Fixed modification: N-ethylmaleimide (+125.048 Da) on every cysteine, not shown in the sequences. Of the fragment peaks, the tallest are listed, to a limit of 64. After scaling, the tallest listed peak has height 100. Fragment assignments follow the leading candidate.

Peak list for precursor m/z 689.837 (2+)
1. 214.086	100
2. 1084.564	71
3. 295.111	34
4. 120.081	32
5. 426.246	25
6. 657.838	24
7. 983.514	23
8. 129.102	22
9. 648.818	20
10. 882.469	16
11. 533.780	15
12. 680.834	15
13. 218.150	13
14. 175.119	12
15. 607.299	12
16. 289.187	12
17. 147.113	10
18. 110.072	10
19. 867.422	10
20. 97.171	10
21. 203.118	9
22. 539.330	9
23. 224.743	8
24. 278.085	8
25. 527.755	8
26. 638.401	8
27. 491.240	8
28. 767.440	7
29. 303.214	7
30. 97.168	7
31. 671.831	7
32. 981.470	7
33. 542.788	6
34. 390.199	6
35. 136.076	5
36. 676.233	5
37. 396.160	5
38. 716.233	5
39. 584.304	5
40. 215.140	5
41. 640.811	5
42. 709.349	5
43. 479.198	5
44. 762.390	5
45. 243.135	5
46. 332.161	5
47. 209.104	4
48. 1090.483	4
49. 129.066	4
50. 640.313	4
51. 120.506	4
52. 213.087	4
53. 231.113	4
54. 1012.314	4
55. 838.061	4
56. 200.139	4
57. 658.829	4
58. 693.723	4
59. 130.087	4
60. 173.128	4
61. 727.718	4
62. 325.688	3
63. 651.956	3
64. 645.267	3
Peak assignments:
- y1 +K, 147.11
- y2 +A, 218.15
- y3 +A, 289.19
- y4 +H, 426.25
- y5 +I, 539.33
- y6 +V, 638.40
- y7 +E, 767.44
- y8 +D, 882.47
- y9 +T, 983.51
- y10 +T, 1084.56
- y10²⁺, 542.79
- b2 +FM[Oxidation], 295.11
- b3 +T, 396.16
- b9, 1090.48
- y1-H2O, 129.10
- y1-NH3, 130.09
- y2-H2O, 200.14
- y10-H2O²⁺, 533.78
- y11-H2O²⁺, 607.30
- b2-CH4SO, 231.11
- b3-CH4SO, 332.16
- b4-H2O, 479.20
- prec-CH4SO²⁺, 657.84
- prec-H2O²⁺, 680.83
- internal HA, 209.10
- imm H, 110.07
- imm F, 120.08
Proposed sequence: FM[Oxidation]TTDEVIHAAK - 0.99
Modifications: oxidation on M2 | Formula: C60H95N15O20S | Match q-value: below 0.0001 | Measured neutral mass: 1377.659 Da

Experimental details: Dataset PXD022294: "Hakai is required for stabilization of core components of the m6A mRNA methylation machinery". The specimen is from Drosophila melanogaster. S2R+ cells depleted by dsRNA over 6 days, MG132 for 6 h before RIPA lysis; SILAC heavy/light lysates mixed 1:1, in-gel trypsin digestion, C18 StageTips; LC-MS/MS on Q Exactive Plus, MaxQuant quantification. Sample conditions: strain: S2R+; material: cells; genotype: control knockdown (lacZ dsRNA). Digestion enzyme: trypsin. Instrument: Q Exactive Plus; fragmentation: HCD.